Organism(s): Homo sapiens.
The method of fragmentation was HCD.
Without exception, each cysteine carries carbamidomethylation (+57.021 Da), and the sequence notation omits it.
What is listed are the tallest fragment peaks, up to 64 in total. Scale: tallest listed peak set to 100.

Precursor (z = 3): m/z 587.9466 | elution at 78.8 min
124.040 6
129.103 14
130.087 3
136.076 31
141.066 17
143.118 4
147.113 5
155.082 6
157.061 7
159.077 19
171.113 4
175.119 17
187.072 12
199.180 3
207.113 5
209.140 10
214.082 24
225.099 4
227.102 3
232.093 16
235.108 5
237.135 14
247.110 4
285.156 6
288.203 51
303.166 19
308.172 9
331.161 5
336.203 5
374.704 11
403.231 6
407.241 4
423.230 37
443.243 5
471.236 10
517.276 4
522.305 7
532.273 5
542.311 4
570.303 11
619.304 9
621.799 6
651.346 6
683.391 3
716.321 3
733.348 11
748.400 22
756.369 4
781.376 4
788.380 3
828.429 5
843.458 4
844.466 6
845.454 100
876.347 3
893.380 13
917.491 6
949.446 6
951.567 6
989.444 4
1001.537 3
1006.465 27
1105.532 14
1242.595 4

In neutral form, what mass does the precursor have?
It is 1760.818 Da, since (m/z − 1.00728) × 3 gives that value.

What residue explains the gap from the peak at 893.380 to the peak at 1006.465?
The gap amounts to 113.085; the matching residue is leucine or isoleucine (L/I) at residue mass 113.084.

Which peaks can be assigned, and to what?
175.119: y1
288.203: y2
403.231: y3
532.273: y4
619.304: y5
733.348: y6
893.380: y7
1006.465: y8
1105.532: y9
1242.595: y10
621.799: y10++
788.380: y13++
187.072: b2
756.369: b7
716.321: y6-NH3
876.347: y7-NH3
989.444: y8-NH3
159.077: a2
308.172: internal-AVH
336.203: internal-VHV
407.241: internal-AVHV
471.236: internal-YAVH
136.076: immonium Y

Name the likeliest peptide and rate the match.
1. GEYAVHVLCNSEDIR, probability 0.99

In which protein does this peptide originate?
Filamin-A (FLNA, P21333), residues 641 to 655.